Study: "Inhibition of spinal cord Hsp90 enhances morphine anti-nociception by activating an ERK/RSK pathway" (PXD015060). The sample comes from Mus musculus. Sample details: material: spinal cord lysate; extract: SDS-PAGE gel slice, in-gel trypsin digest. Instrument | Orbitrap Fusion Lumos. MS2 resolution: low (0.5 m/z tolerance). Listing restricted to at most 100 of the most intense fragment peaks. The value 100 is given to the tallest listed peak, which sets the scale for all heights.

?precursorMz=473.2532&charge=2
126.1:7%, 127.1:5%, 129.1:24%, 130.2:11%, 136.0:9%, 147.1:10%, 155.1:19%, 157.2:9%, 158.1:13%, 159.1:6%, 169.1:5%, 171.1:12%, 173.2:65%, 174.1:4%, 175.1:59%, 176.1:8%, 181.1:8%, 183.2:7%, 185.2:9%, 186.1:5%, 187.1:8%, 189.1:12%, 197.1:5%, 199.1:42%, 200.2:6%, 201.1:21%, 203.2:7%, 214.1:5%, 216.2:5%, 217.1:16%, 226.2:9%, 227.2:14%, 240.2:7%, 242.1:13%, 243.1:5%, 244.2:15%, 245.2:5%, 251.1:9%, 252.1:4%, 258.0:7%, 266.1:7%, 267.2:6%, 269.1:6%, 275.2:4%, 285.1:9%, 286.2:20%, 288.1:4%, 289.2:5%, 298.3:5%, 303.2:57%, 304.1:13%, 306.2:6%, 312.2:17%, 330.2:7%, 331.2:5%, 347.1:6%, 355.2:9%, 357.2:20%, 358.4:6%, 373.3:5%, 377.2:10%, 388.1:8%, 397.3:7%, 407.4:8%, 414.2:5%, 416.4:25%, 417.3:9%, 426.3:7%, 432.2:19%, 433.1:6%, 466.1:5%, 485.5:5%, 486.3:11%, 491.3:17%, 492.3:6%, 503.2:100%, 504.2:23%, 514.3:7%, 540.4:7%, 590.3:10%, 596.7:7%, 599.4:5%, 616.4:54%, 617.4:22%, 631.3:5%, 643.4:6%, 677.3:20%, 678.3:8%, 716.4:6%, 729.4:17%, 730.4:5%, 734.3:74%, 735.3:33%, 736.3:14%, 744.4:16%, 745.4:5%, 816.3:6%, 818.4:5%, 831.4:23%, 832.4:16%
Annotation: y1-H2O = 171.1 | y1 = 189.1 | b2-NH3 = 199.1 | b2 = 216.2 | y2-H2O = 285.1 | y2-NH3 = 286.2 | y2 = 303.2 | b3-H2O = 312.2 | b3 = 330.2 | y3 = 416.4 | y3 iso1 = 417.3 | b4-NH3 = 426.3 | y4-NH3 = 486.3 | y4 = 503.2 | y4 iso1 = 504.2 | y5-NH3 = 599.4 | y5 = 616.4 | y5 iso1 = 617.4 | b6 = 643.4 | y7 = 831.4 | y7 iso1 = 832.4
Top hit: NTNLSLNK[Acetyl]
Reliability: 98%
Modified residues: acetylation on K8; Molecular formula: C39H68N12O15; Calculated mass: 944.4927 Da; Explained intensity: 35%